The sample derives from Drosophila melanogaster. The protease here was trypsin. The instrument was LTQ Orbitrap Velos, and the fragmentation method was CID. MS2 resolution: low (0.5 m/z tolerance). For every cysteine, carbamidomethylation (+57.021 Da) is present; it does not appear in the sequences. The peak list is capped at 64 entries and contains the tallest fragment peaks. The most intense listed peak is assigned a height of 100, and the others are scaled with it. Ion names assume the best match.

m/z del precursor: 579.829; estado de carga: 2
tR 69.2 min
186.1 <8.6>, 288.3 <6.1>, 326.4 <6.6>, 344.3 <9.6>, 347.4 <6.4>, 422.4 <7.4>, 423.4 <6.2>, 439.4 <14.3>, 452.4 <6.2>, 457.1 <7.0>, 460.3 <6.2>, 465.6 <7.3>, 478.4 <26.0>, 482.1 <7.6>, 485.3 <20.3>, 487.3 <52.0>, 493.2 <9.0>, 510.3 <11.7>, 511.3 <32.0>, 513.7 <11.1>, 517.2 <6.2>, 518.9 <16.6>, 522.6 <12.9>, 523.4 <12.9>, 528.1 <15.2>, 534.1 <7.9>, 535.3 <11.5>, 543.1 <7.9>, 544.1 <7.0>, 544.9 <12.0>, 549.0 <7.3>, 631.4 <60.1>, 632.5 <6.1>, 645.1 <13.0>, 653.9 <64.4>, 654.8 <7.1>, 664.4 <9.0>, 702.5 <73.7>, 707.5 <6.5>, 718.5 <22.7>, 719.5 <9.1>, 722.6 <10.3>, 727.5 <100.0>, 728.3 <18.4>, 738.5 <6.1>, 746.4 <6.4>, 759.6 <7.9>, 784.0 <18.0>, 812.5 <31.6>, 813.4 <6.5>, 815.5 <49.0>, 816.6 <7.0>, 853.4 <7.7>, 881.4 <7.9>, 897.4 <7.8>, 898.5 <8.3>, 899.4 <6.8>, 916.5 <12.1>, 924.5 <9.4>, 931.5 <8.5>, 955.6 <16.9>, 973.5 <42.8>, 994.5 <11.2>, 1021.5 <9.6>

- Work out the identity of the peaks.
  460.3: y4 | 631.4: y6 +GN | 702.5: y7 +A | 815.5: y8 +L | 916.5: y9 +T | 973.5: y10 +G | 487.3: y10^2 | 186.1: b2 +NA | 344.3: b4 +GT | 812.5: b9 | 955.6: y10-18 | 439.4: b5-18 | 510.3: b6-18 | 881.4: b10-18 | 994.5: b11-18 | 632.5: y6 13C | 813.4: b9 13C | 816.6: y8 13C

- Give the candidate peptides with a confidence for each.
  NAGTLAGNLSIK - confident